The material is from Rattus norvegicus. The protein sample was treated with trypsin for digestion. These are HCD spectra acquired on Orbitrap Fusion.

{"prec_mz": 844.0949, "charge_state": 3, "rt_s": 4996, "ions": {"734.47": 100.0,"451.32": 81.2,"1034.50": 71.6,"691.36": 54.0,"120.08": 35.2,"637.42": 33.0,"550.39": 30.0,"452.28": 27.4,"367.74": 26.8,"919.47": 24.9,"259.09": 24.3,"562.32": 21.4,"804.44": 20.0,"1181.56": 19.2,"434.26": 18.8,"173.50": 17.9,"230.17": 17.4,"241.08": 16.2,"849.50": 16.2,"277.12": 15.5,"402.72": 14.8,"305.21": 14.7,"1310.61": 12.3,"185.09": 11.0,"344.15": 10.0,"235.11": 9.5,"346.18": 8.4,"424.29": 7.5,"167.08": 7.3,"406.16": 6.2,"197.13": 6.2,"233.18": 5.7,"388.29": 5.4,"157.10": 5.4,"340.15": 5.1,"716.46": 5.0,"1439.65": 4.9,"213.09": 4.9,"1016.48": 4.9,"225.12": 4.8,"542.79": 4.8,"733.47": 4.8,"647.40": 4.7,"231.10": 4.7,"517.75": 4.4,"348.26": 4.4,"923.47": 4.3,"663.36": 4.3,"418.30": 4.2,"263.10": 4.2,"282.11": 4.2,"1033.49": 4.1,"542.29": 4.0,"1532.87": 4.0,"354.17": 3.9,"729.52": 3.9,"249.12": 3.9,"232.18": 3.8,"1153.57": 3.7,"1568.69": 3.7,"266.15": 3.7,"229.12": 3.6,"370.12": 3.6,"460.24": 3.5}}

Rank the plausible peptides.
(tmtpro)-EQELDDFEEELDPSVK(tmtpro)
Estimated probability: 0.99
Other candidates: nothing close

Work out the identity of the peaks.
120.08  imm F
157.10  internal-PS-CO
167.08  internal-PS-H2O
185.09  internal-PS
213.09  internal-DP
229.12  internal-LD
231.10  internal-EE-CO
235.11  internal-DF-CO
241.08  internal-EE-H2O
249.12  internal-FE-CO
259.09  internal-EE
263.10  internal-DF
277.12  internal-FE
305.21  tag ion
344.15  internal-LDD
367.74  y4^2+
406.16  internal-FEE
434.26  b1
451.32  y1
550.39  y2
562.32  b2
637.42  y3
663.36  a3
691.36  b3
716.46  y4-H2O
734.47  y4
804.44  b4
849.50  y5
919.47  b5
1016.48  b6-H2O
1034.50  b6
1153.57  a7
1181.56  b7
1310.61  b8
1439.65  b9
1568.69  b10

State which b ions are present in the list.
b1, b2, b3, b4, b5, b6, b7, b8, b9 and b10.